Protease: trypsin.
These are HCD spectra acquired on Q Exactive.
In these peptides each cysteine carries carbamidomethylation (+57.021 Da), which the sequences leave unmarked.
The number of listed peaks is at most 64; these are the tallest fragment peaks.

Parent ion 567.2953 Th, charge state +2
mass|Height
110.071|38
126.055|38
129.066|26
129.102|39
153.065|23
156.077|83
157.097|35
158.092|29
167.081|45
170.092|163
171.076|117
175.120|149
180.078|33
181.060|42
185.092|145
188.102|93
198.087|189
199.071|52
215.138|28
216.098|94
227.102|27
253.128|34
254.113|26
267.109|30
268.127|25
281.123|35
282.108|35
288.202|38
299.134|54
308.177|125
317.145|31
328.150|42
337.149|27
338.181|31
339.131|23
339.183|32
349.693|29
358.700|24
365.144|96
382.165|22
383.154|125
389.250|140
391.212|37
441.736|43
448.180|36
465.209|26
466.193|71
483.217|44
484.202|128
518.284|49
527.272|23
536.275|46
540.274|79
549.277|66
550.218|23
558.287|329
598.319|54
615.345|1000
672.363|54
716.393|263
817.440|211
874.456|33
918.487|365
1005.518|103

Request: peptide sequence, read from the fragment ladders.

Precursor neutral mass is 1132.576 Da (m/z 567.2953, charge state 2+).

y ions in order from the C-terminus, measured from water plus a proton (19.018):
y1 175.120: +156.102 = R
y2 288.202: +113.082 = L/I
y3 389.250: +101.048 = T
y5 615.345: +226.095 = tentatively E + P, order unknown
y6 716.393: +101.048 = T
y7 817.440: +101.047 = T
y8 918.487: +101.047 = T
y9 1005.518: +87.031 = S
Remaining mass between the last y ion and MH+: 128.07 = Q

For the b series, read from the N-terminus and start from a proton (1.007):
b2 216.098: +215.091 = tentatively N + T, or Q + S, order unknown
b3 317.145: +101.047 = T

From these steps alone: QSTTT{226.095}TLR. I and L are not distinguished.

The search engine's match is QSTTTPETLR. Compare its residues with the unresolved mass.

226.095 Da is PE, whose residues add up to 226.095.
The whole peptide comes to 1132.572 Da, against 1132.576 measured.

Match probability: 99%
Labelled peaks: 175.120: y1, 288.202: y2, 389.250: y3, 615.345: y5, 308.177: y5++, 716.393: y6, 358.700: y6++, 817.440: y7, 918.487: y8, 1005.518: y9, 216.098: b2, 317.145: b3, 158.092: y1-NH3, 598.319: y5-NH3, 349.693: y6-H2O++, 198.087: b2-H2O, 199.071: b2-NH3, 299.134: b3-H2O, 188.102: a2, 558.287: p-H2O++, 215.138: int. TL, 227.102: int. PE, 328.150: int. TPE